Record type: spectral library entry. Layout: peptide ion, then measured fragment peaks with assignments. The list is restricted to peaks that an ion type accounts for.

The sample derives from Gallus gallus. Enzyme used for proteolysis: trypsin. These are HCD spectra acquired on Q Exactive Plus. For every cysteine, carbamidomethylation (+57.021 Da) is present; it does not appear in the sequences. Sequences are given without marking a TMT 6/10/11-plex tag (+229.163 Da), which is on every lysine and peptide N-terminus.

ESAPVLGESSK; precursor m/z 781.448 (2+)
* 169.134 -> 67 "internal PV-CO"
* 197.129 -> 73 "internal PV"
* 230.170 -> 870 "tag ion"
* 331.218 -> 199 "a1"
* 359.212 -> 484 "b1"
* 376.276 -> 281 "y1"
* 418.249 -> 114 "a2"
* 446.244 -> 589 "b2"
* 463.308 -> 214 "y2"
* 489.287 -> 396 "a3"
* 499.271 -> 79 "b3-H2O"
* 517.282 -> 880 "b3"
* 550.338 -> 390 "y3"
* 614.333 -> 106 "b4"
* 679.384 -> 135 "y4"
* 685.409 -> 139 "a5"
* 713.402 -> 396 "b5"
* 736.403 -> 640 "y5"
* 772.440 -> 341 "precursor-H2O 2+"
* 798.491 -> 47 "a6"
* 826.486 -> 281 "b6"
* 849.486 -> 356 "y6"
* 883.504 -> 89 "b7"
* 948.555 -> 95 "y7"
* 1012.548 -> 157 "b8"
* 1027.603 -> 38 "y8-H2O"
* 1045.608 -> 999 "y8"
* 1116.642 -> 194 "y9"
* 1186.617 -> 46 "b10"
* 1203.678 -> 306 "y10"
Certainty: 99%